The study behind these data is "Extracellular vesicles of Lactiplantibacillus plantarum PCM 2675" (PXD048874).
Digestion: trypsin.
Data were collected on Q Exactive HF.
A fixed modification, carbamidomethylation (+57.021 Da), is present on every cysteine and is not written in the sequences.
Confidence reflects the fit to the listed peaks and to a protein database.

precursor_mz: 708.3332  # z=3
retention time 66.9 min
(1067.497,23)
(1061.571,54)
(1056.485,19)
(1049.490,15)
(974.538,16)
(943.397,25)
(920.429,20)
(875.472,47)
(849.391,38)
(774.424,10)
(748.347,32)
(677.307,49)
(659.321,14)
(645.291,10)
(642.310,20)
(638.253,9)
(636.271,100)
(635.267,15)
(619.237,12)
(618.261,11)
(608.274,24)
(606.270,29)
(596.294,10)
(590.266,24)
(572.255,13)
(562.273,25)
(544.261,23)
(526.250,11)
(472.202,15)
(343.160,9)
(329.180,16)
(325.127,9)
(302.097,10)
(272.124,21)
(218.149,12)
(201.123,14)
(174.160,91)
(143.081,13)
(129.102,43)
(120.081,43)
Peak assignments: 120.081 is imm F | 129.102 is y1-H2O | 143.081 is b2 | 201.123 is y2-NH3 | 218.149 is y2 | 272.124 is b3 | 302.097 is int. DAD | 343.160 is b4 | 472.202 is b5 | 606.270 is y6 | 642.310 is b7 | 677.307 is y7 | 748.347 is y8 | 849.391 is y9 | 920.429 is y10 | 943.397 is b10 | 1049.490 is y11-H2O | 1056.485 is b11 | 1067.497 is y11
Best hit: AAEAEGIDADIFATAASDADAK
Estimated probability: 0.99
Error: +3.6 ppm
Bonds covered: 13 of 21
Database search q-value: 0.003
Measured neutral mass: 2121.978 Da